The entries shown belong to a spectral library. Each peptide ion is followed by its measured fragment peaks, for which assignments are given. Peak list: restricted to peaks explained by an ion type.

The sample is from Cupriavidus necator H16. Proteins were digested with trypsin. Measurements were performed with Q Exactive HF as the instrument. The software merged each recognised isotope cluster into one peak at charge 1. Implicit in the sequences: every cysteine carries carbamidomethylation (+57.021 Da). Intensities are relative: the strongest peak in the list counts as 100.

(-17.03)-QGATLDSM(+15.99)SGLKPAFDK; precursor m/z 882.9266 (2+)
120.081:14 (imm. F)
129.102:70 (y1-H2O)
130.086:28 (y1-NH3)
145.097:24 (int AT-CO)
147.113:46 (y1)
155.081:10 (int AT-H2O)
169.097:17 (int PA)
173.092:8 (int AT)
212.104:8 (a3)
235.077:7 (int SM(+15.99))
240.098:8 (b3)
262.140:34 (y2)
313.151:16 (a4)
316.165:7 (int PAF)
323.135:79 (b4-H2O)
330.166:17 (int TLD)
341.145:75 (b4)
409.209:30 (y3)
426.235:8 (a5)
431.192:12 (int PAFD)
436.219:22 (b5-H2O)
454.227:15 (b5)
551.245:7 (b6-H2O)
559.288:8 (y5-H2O)
569.252:10 (b6)
577.300:100 (y5)
705.397:8 (y6)
818.477:7 (y7)
875.500:8 (y8)
962.529:13 (y9)
1109.577:6 (y10)
1196.586:11 (y11)
1311.628:12 (y12)
Probability correct: 99%

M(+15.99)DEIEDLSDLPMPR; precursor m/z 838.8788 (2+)
102.055:18 (imm. E)
175.120:19 (y1)
263.070:100 (b2)
272.172:23 (y2)
328.114:29 (b3-CH4SO)
392.113:74 (b3)
500.261:41 (y4)
613.348:65 (y5)
815.411:27 (y7)
1172.558:38 (y10)
Probability correct: 99%

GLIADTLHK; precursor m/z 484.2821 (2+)
110.072:52 (imm. H)
129.102:16 (y1-H2O)
130.087:7 (y1-NH3)
143.118:100 (a2)
147.113:9 (y1)
171.113:28 (b2)
266.162:18 (y2-H2O)
284.170:27 (y2)
288.120:4 (int ADT)
498.308:7 (y4)
613.325:7 (y5)
684.368:28 (y6)
797.449:10 (y7)
Probability correct: 99%

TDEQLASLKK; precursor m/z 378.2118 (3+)
101.071:17 (imm. Q)
102.055:10 (imm. E)
129.102:100 (y1-H2O)
130.087:16 (y1-NH3)
147.113:19 (y1)
189.087:16 (a2)
199.071:6 (b2-H2O)
217.082:36 (b2)
254.150:5 (int LAS-H2O)
257.198:4 (y2-H2O)
258.181:3 (y2-NH3)
272.159:3 (int LAS)
275.208:20 (y2)
328.116:3 (b3-H2O)
346.126:6 (b3)
373.135:6 (int DEQ)
385.248:2 (y7-H2O^2)
388.295:3 (y3)
456.173:3 (b4-H2O)
457.318:2 (y4-H2O)
474.181:5 (b4)
475.324:18 (y4)
546.359:17 (y5)
659.444:6 (y6)
770.478:2 (y7-NH3)
Probability correct: 99%